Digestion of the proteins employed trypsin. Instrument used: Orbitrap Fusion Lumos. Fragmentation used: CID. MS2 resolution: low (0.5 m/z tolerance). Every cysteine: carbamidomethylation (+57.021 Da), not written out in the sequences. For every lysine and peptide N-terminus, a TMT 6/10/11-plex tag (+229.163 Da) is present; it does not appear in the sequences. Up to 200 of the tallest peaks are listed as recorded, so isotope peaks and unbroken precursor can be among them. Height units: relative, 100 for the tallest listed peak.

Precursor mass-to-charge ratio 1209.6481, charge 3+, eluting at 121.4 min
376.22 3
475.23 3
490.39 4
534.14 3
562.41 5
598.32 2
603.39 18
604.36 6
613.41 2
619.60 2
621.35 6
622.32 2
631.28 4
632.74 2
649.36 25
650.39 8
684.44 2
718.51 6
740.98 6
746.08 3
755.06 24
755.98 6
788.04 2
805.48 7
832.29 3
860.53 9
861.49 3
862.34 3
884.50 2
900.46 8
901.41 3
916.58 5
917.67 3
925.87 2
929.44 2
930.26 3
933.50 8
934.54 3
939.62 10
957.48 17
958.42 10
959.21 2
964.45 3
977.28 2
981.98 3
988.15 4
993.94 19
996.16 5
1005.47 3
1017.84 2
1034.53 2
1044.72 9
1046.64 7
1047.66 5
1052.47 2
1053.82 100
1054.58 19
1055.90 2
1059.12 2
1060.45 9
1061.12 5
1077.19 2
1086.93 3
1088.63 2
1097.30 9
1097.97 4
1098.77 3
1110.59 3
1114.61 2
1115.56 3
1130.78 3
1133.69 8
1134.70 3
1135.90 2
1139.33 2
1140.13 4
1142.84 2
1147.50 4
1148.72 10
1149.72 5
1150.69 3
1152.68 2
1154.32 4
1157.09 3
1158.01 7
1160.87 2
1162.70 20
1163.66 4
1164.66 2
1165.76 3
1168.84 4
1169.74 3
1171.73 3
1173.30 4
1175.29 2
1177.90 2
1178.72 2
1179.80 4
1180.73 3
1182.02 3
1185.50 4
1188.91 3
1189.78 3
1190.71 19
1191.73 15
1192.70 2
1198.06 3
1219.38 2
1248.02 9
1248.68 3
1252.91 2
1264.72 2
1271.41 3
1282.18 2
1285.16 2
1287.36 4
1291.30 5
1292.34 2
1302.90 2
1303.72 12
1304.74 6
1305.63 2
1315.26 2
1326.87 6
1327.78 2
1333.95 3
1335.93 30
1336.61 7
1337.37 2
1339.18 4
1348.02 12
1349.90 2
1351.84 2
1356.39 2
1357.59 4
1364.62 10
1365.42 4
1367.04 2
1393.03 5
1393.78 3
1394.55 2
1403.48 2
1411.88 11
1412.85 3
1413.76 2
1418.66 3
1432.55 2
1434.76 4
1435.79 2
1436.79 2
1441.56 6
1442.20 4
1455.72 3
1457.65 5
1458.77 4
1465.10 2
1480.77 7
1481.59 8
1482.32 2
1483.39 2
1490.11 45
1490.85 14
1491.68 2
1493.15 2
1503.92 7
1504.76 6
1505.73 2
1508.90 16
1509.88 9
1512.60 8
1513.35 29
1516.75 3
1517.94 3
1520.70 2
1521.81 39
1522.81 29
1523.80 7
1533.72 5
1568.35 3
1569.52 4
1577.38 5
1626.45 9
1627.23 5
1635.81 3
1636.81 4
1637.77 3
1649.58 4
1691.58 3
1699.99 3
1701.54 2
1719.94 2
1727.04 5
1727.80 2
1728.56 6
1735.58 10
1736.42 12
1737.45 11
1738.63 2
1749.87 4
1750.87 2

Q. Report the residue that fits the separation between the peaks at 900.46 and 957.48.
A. Observed 57.02, residue mass 57.02, matched to glycine (G).

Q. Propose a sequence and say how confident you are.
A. TGSSSPPGGPPKPGSQLDSMLGSLQSDLNK - 99%

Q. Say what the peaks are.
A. 376.22 y1+, 475.23 b3+, 490.39 y2+, 562.41 b4+, 603.39 y3+, 604.36 y3+ isotope, 649.36 b5+, 650.39 b5+ isotope, 755.06 b12++, 805.48 y5+, 900.46 b8+, 901.41 b8+ isotope, 933.50 y6+, 934.54 y6+ isotope, 939.62 y15++ or b16++, 957.48 b9+, 958.42 b9+ isotope, 993.94 y25+++, 1044.72 b18-H2O++, 1046.64 y7+, 1047.66 y7+ isotope, 1053.82 b18++, 1060.45 y18++, 1097.30 b19++, 1133.69 y8+, 1134.70 y8+ isotope, 1162.70 b20++, 1190.71 y9+, 1191.73 y9+ isotope, 1248.02 b22++, 1303.72 y10+, 1304.74 y10+ isotope, 1335.93 y21++, 1348.02 b24++, 1364.62 y22++, 1411.88 b25++, 1434.76 y11+, 1435.79 y11+ isotope, 1490.11 y25++, 1490.85 b12-H2O+, 1491.68 b12-H2O+ isotope, 1508.90 b12+, 1509.88 b12+ isotope, 1512.60 b27++, 1521.81 y12+, 1522.81 y12+ isotope, 1626.45 b29++, 1636.81 y13+, 1637.77 y13+ isotope